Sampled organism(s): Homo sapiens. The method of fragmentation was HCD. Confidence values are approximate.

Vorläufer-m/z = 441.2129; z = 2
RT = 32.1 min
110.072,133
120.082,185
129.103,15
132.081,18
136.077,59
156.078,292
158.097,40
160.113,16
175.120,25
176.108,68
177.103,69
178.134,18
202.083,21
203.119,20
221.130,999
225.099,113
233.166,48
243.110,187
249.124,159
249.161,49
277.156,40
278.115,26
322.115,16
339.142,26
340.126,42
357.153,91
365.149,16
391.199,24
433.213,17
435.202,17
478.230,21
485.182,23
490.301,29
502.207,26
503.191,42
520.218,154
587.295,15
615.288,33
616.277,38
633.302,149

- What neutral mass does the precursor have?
  Multiplying (m/z − 1.00728) by 2 gives a neutral mass of 880.411 Da.

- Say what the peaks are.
  y1 = 156.078, y2 = 243.110, y3 = 357.153, y4 = 520.218, y5 = 633.302, b2 = 249.124, y2-H2O = 225.099, y3-H2O = 339.142, y3-NH3 = 340.126, y4-H2O = 502.207, y4-NH3 = 503.191, y5-H2O = 615.288, y5-NH3 = 616.277, a2 = 221.130, int. NS = 202.083, int. IY-CO = 249.161, int. IY = 277.156, int. YN = 278.115, int. YNS = 365.149, int. IYN = 391.199, int. IYNS = 478.230, immonium H = 110.072, immonium F = 120.082, immonium Y = 136.077

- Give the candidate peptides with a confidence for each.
  1) TFIYNSH | 0.99

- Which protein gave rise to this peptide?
  Phosphatidylinositol phosphatase PTPRQ (PTPRQ, Q9UMZ3), residues 531 to 537; the same sequence is also encoded elsewhere (other genes: 1).